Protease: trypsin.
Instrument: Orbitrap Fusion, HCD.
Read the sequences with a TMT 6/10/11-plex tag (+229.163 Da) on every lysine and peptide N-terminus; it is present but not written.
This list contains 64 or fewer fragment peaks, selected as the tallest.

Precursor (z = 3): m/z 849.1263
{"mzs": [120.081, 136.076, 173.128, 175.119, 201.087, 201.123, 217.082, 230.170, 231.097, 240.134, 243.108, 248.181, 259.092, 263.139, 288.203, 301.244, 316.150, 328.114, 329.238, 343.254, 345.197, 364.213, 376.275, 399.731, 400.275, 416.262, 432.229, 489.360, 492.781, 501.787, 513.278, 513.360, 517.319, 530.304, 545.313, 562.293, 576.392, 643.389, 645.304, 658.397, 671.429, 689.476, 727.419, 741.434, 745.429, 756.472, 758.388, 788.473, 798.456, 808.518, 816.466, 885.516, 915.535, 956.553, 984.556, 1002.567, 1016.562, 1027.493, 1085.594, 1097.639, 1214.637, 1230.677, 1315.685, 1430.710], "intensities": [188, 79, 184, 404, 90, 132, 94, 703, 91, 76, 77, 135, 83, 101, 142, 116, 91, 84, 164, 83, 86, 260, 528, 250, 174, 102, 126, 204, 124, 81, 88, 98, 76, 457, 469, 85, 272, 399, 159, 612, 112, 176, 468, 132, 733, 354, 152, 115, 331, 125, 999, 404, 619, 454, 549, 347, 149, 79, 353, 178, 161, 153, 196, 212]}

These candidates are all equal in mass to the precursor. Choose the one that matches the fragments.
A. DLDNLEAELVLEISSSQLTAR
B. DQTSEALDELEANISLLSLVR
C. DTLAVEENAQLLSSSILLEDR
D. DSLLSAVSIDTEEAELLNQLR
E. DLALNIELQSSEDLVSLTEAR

DSLLSAVSIDTEEAELLNQLR, option D.

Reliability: 99%
Ions assigned:
- b6, 816.466
- b5, 745.429
- intact tag, 230.170
- b7, 915.535
- b4, 658.397
- b8-H2O, 984.556
- b3, 545.313
- b5-H2O, 727.419
- y4, 530.304
- y8, 956.553
- y7, 885.516
- y1, 175.119
- y5, 643.389
- y6, 756.472
- y9, 1085.594
- b8, 1002.567
- b6-H2O, 798.456
- y12, 1430.710
- y11, 1315.685
- internal SL-CO, 173.128
- b9-H2O, 1097.639
- y10, 1214.637
- b10, 1230.677
- y2, 288.203
- internal SL, 201.123
- b2, 432.229
- a6, 788.473
- y3, 416.262
- internal DT, 217.082
- internal SID, 316.150
- internal TE, 231.097
- internal EA, 201.087
- y4-NH3, 513.278
- b1, 345.197
- internal EE, 259.092
- internal NQ, 243.108
- a3, 517.319